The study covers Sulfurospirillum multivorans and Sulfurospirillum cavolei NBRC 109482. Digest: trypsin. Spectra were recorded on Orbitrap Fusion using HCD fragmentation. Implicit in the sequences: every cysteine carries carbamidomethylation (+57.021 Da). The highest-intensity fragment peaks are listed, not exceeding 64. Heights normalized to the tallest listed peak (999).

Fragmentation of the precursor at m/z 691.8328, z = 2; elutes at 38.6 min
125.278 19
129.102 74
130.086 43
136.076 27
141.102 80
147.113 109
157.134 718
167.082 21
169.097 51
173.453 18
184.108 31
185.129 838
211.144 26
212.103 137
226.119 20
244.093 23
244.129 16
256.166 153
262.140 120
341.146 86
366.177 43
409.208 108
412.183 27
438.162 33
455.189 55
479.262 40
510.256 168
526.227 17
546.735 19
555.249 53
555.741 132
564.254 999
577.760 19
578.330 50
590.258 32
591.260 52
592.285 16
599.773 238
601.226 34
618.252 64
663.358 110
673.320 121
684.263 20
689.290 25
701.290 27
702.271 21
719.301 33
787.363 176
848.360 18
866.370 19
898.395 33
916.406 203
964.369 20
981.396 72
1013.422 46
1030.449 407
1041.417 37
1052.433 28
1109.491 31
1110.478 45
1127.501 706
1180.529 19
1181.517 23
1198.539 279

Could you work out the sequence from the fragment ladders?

For precursor m/z 691.8328 and charge 2+: neutral mass 1381.651 Da.

y series, C-terminal residue first, counted from water plus a proton (19.018):
y1 147.113: +128.095 = K
y2 262.140: +115.027 = D
y3 409.208: +147.068 = F
y4 510.256: +101.048 = T
y5 673.320: +163.064 = Y
y6 787.363: +114.043 = N
y7 916.406: +129.043 = E
y8 1030.449: +114.043 = N
y9 1127.501: +97.052 = P
y10 1198.539: +71.038 = A
Last y -> MH+ (whole peptide): 184.12 = a gap, perhaps A + L/I

The b ladder begins at 1.007 (a proton) and is read from the N-terminus:
b2 185.129: +184.122 = a gap, perhaps A + L/I
b3 256.166: +71.037 = A

Reading, N- to C-terminus: [gap 184.122]APNENYTFDK (unresolved stretches are given as masses).

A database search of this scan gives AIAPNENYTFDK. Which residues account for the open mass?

AI accounts for the 184.122 gap (calc. 184.121).
Total: 1381.651 Da calculated, 1381.651 Da from the precursor.

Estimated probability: 99%
Explained peaks: 129.102 y1-H2O | 130.086 y1-NH3 | 136.076 Imm-Y | 141.102 internal AP-CO | 147.113 y1 | 157.134 a2 | 169.097 internal AP | 184.108 internal PN-CO | 185.129 b2 | 212.103 internal PN | 244.093 internal NE | 244.129 y2-H2O | 256.166 b3 | 262.140 y2 | 341.146 internal PNE | 409.208 y3 | 412.183 internal APNE | 455.189 internal PNEN | 510.256 y4 | 526.227 internal NYTF | 555.249 y9-H2O^2 | 555.741 y9-NH3^2 | 564.254 y9^2 | 591.260 y10-NH3^2 | 599.773 y10^2 | 618.252 internal PNENY | 673.320 y5 | 719.301 internal PNENYT | 787.363 y6 | 898.395 y7-H2O | 916.406 y7 | 1013.422 y8-NH3 | 1030.449 y8 | 1109.491 y9-H2O | 1110.478 y9-NH3 | 1127.501 y9 | 1180.529 y10-H2O | 1181.517 y10-NH3 | 1198.539 y10